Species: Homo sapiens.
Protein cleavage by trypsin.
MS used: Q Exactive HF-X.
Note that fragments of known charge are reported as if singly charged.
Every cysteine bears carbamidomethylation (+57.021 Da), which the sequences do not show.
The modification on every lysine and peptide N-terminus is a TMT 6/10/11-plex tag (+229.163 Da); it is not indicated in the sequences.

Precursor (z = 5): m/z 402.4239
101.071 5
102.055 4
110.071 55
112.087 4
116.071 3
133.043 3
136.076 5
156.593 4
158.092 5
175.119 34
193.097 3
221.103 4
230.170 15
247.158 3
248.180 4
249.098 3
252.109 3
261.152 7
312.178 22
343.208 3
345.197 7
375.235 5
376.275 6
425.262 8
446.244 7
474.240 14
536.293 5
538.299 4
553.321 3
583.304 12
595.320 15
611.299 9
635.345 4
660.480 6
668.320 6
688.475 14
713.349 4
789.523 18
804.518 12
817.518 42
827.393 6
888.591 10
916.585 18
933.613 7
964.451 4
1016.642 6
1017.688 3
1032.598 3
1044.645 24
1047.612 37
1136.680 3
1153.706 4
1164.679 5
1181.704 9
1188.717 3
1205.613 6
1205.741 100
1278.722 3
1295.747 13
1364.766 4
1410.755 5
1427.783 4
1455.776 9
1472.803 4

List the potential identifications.
TKEVQHNCQLHR - near certain, 99%

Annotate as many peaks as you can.
101.071 [Q immonium] | 102.055 [E immonium] | 110.071 [H immonium] | 112.087 [R-NH3 immonium] | 133.043 [C(cam) immonium] | 156.593 [y2++] | 158.092 [y1-NH3] | 175.119 [y1] | 230.170 [tag ion] | 252.109 [int HN] | 312.178 [y2] | 425.262 [y3] | 536.293 [y4-NH3] | 553.321 [y4] | 660.480 [a2] | 688.475 [b2] | 713.349 [y5] | 789.523 [a3] | 817.518 [b3] | 827.393 [y6] | 888.591 [a4] | 916.585 [b4] | 964.451 [y7] | 1044.645 [b5] | 1153.706 [a6] | 1164.679 [b6-NH3] | 1181.704 [b6] | 1278.722 [b7-NH3] | 1295.747 [b7] | 1427.783 [a8] | 1455.776 [b8]